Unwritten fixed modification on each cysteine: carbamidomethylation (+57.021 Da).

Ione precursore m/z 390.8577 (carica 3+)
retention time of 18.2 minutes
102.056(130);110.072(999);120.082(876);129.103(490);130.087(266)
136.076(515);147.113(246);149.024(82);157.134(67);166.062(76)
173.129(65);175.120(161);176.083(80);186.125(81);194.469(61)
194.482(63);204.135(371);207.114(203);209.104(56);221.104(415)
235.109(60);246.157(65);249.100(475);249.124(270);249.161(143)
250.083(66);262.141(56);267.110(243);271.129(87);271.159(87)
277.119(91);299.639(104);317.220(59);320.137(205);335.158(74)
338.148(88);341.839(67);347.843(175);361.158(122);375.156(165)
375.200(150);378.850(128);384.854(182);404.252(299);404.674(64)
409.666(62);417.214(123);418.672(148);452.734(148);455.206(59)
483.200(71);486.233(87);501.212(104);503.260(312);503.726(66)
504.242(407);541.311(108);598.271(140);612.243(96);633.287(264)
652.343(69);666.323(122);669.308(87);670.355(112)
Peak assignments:
- 110.072: Imm-H
- 136.076: Imm-Y
- 129.103: y1-18
- 249.100: b2-18
- 204.135: y2
- 404.252: y4
- 130.087: y1-17
- 147.113: y1
- 267.110: b2
- 320.137: b3-18
- 207.114: internal AY-28
- 384.854: prec-18^3+
- 347.843: y9^3+
- 375.156: b6-18^2+
- 418.672: b7-18^2+
- 452.734: y8^2+
- 102.056: a1
- 417.214: y7^2+
- 670.355: y6
- 541.311: y5
- 501.212: b4
- 612.243: b5-18
- 338.148: b3
- 271.159: y5^2+
- 186.125: y2-18
- 483.200: b4-18
- 652.343: y6-18
- 503.726: b9-18^2+
- 250.083: b2-17
- 235.109: internal AY
- 317.220: y3
- 209.104: internal HA
Top hit: Q[Deamidated]HAYEHSLGK
How sure: confident
Alternative assignments: nothing close
PTMs: deamidation on Q1; Chemical formula: C51H75N15O17; Precursor mass error: +4.0 ppm; Matched intensity: 57%; Backbone bonds with an ion: 9 of 9; Source protein: Perilipin-3 (PLIN3, O60664)

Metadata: The sample analysed here came from Homo sapiens. Sample details: material: saliva; clinical group: healthy; fraction: 7. The protease used was trypsin. Spectra were acquired by HCD fragmentation.